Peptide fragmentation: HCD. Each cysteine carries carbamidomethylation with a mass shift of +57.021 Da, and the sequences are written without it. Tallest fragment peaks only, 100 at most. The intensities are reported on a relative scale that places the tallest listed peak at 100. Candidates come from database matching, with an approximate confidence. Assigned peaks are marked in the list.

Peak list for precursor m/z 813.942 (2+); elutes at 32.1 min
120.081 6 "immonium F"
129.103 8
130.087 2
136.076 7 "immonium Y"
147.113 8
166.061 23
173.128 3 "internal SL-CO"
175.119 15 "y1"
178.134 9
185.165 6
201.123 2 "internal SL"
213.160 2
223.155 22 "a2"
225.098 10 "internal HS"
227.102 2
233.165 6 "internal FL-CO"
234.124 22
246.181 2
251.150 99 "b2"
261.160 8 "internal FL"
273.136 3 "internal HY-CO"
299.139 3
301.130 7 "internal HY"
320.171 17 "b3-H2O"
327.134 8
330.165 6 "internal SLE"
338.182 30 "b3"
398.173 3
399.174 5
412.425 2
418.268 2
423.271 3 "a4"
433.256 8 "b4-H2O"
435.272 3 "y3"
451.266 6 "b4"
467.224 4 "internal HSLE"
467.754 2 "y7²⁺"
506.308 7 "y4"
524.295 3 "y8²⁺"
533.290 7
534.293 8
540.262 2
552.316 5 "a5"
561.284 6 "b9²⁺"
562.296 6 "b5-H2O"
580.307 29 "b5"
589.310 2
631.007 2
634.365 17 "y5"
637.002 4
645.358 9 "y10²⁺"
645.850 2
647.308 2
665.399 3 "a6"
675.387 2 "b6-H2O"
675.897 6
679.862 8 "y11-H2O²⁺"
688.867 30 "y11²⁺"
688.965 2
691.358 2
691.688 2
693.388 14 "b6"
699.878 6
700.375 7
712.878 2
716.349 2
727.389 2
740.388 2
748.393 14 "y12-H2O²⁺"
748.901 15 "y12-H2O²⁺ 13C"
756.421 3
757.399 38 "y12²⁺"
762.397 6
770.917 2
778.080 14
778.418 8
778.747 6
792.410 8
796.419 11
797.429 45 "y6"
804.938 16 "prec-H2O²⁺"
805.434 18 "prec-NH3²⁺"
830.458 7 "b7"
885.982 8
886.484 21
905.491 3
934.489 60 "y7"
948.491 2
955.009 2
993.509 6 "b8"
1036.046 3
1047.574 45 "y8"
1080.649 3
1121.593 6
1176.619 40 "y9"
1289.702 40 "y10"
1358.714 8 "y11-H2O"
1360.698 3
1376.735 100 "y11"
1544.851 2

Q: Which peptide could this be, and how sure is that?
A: LHSLELHYQAFLR - 0.99

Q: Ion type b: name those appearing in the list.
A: b2, b3, b4, b5, b6, b7, b8 and b9.

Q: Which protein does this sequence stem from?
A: Plectin (PLEC, Q15149), residues 1063 to 1075.

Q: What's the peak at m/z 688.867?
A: m/z: 688.867 | Ion: y11²⁺ | Description: the last 11 residues (SLELHYQAFLR), charge 2+

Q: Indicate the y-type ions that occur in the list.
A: y1, y3, y4, y5, y6, y7, y8, y9, y10, y11 and y12.